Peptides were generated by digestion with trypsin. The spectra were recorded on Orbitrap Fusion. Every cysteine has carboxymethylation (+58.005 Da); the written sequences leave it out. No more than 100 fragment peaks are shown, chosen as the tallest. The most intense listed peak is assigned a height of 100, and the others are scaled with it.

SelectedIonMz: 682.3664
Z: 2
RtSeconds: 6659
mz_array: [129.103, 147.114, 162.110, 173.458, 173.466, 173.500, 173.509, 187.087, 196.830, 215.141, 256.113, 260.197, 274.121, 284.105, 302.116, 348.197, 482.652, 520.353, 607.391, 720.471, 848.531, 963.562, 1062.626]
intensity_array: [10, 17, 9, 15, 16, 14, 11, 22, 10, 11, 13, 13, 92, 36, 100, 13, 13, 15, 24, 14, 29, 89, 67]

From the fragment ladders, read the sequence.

With m/z 682.3664 and charge 2+, the precursor has a neutral mass of 1362.718 Da.

Stepping through the y ions from the C-terminus, beginning from water plus a proton (19.018):
y1 147.114: +128.096 = K
y2 260.197: +113.083 = L/I
y4 520.353: +260.156 = tentatively F + L/I, order unknown
y5 607.391: +87.038 = S
y6 720.471: +113.080 = L/I
y7 848.531: +128.060 = Q
y8 963.562: +115.031 = D
y9 1062.626: +99.064 = V
Mass difference, last y ion to MH+: 301.10 = tentatively D + W, order unknown

Combined: <gap 301.10>VDQLS<gap 260.156>LK. These steps give only the mass of each gap. I and L are not distinguished.

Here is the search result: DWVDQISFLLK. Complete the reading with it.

DW weighs 301.106, for the gap of 301.10.
FL weighs 260.152, for the gap of 260.156.
Whole peptide: calculated 1362.718 Da, measured 1362.718.

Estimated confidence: 99%
What each peak is: y1-H2O at 129.10 | y1 at 147.11 | y2 at 260.20 | a2 at 274.12 | b2-H2O at 284.11 | b2 at 302.12 | internal ISF at 348.20 | y4 at 520.35 | y5 at 607.39 | y6 at 720.47 | y7 at 848.53 | y8 at 963.56 | y9 at 1062.63